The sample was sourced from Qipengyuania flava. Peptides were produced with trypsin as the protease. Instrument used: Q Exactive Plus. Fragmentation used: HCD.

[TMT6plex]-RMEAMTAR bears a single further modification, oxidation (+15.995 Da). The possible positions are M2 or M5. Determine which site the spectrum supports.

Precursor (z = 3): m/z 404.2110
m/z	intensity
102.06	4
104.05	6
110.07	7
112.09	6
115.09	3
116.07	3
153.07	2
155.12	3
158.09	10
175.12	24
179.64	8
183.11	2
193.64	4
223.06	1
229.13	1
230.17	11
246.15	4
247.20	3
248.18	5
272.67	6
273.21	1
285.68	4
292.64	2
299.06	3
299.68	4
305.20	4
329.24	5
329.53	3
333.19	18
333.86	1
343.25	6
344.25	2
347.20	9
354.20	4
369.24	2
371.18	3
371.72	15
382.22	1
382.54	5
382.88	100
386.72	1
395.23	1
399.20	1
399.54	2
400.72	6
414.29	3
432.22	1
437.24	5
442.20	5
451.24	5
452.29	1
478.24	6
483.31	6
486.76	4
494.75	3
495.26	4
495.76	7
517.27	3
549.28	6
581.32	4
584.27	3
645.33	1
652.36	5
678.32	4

Modification at M2 explains y4 at 478.24, y5 at 549.28 and y6 at 678.32; modification at M5 does not. The site is M2, that is, [TMT6plex]-RM[Oxidation]EAMTAR.

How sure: high, 99%
Interpreted peaks:
  175.12 y1
  246.15 y2
  347.20 y3
  478.24 y4
  549.28 y5
  678.32 y6
  193.64 b1 2+
  158.09 y1-NH3
  229.13 y2-NH3
  645.33 b3-NH3
  382.88 parent-CH4SO 3+
  102.06 immonium E
  104.05 immonium M
  112.09 immonium R-NH3
  230.17 whole tag